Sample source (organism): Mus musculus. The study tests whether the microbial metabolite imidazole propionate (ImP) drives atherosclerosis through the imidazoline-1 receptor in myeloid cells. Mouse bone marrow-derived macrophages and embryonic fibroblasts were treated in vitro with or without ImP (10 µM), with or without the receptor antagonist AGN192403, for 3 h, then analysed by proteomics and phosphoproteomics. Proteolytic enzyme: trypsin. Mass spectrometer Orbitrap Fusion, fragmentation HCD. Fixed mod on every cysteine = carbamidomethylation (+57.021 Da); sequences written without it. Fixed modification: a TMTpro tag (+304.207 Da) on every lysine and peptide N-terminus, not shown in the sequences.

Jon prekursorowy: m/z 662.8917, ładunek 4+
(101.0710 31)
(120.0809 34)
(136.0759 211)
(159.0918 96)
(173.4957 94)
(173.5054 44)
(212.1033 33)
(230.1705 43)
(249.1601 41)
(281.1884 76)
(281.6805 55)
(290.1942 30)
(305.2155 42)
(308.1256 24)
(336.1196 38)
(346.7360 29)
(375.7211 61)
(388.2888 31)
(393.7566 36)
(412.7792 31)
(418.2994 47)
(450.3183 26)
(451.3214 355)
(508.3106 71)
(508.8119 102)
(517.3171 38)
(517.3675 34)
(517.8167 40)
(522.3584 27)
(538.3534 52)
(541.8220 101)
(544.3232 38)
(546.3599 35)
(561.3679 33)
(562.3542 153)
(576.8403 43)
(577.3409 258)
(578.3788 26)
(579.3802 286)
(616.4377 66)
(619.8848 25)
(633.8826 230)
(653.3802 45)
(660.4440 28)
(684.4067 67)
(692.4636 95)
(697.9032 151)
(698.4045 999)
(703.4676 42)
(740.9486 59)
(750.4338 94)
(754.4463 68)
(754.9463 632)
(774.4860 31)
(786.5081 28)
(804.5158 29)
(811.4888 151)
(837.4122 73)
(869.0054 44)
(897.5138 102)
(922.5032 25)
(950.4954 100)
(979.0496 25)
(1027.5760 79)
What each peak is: [(451.3214, "y1"), (579.3802, "y2"), (290.1942, "y2^2"), (692.4636, "y3"), (346.7360, "y3^2"), (1027.5760, "y6"), (412.7792, "b2^2"), (541.8220, "b4^2"), (577.3409, "b5^2"), (633.8826, "b6^2"), (698.4045, "b7^2"), (754.9463, "b8^2"), (811.4888, "b9^2"), (869.0054, "b10^2"), (897.5138, "b11^2"), (979.0496, "b12^2"), (561.3679, "y2-H2O"), (562.3542, "y2-NH3"), (281.6805, "y2-NH3^2"), (336.1196, "internal N[+0.9840]GY"), (101.0710, "immonium Q"), (136.0759, "immonium Y"), (305.2155, "tag ion")]
Best candidate: SKEEALELIN[+0.9840]GYIQK
Reliability: 0.98
Next best: n/a
Modifications: deamidation on N10
Molecular formula: C101[13C]21H201N21[15N]6O36
Monoisotopic mass: 2647.5254 Da
Explained intensity: 65%
Backbone bonds with an ion: 12 of 14
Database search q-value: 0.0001
Organism: Mus musculus